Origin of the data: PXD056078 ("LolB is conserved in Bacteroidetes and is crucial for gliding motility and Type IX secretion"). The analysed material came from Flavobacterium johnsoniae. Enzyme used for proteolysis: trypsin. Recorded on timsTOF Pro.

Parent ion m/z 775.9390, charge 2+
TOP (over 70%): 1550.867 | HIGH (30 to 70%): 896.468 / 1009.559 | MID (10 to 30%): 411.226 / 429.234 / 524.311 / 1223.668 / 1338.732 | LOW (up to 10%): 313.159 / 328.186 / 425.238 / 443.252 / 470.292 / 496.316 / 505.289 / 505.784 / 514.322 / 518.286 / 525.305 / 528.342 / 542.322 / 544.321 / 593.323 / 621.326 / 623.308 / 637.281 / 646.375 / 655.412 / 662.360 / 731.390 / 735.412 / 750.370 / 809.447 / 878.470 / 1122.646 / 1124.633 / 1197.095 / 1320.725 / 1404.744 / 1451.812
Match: VLDTIISYKEELK 0.99
Modifications: none
Molecular formula: C71H119N15O23
Precursor mass error: +2.0 ppm
Share of listed intensity explained: 87%
Bond coverage: 10 of 12
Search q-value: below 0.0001
From protein: N5-carboxyaminoimidazole ribonucleotide mutase (purE, A0A1M5LDH9)
Position in protein: 143-155
Species: Flavobacterium johnsoniae
Order taken from the database: E10-L12
Assignments: 328.186 b3, 411.226 b4-H2O, 429.234 b4, 443.252 internal LDTI, 505.289 y8^2, 514.322 a5, 518.286 y4, 524.311 b5-H2O, 542.322 b5, 646.375 y5, 655.412 b6, 809.447 y6, 878.470 y7-H2O, 896.468 y7, 1009.559 y8, 1122.646 y9, 1223.668 y10, 1320.725 y11-H2O, 1338.732 y11, 1404.744 b12, 1451.812 y12, 1550.867 prec